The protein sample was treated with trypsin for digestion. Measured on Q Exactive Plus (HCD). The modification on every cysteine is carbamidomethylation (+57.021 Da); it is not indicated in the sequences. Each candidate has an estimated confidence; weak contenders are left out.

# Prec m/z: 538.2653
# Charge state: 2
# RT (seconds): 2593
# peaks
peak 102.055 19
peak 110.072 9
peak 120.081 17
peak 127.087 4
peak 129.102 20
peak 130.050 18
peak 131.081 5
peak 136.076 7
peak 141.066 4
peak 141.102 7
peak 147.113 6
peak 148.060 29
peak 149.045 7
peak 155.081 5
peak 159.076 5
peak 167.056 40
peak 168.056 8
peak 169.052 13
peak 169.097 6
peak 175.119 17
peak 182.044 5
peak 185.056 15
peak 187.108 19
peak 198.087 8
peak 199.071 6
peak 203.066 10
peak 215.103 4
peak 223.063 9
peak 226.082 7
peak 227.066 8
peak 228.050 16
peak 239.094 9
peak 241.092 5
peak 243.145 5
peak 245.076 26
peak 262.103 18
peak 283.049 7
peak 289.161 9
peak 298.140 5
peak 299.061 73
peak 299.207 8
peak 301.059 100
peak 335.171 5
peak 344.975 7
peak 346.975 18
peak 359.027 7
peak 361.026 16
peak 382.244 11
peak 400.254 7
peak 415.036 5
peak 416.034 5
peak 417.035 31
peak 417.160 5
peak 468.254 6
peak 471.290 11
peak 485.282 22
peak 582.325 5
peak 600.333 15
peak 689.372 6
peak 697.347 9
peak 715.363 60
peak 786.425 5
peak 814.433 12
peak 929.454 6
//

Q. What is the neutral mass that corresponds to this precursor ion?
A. The calculation (m/z − 1.00728) × 2 returns 1074.516 Da.

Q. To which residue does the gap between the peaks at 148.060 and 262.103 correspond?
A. The spacing of 114.043 matches asparagine (N), whose residue mass is 114.043.

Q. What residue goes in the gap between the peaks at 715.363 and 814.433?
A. Taking the difference yields 99.070, in agreement with valine (V), residue mass 99.068.

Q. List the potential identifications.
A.
1. KGLTAEDVNE, probability 99%

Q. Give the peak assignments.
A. 102.055 -> imm E | 130.050 -> y1-18 | 148.060 -> y1 | 169.097 -> b2-17 | 245.076 -> y2-17 | 262.103 -> y2 | 299.207 -> b3 | 382.244 -> b4-18 | 400.254 -> b4 | 417.160 -> internal TAED | 471.290 -> b5 | 582.325 -> b6-18 | 600.333 -> b6 | 697.347 -> b7-18 | 715.363 -> b7 | 814.433 -> b8

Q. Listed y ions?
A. y1 and y2.

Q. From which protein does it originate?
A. Glyceraldehyde-3-phosphate dehydrogenase GAPB, chloroplastic (GAPB, P25857), residues 334 to 343; number of other genes with the same peptide: 2.

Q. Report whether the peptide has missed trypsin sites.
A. The number of missed sites is 1: after K1.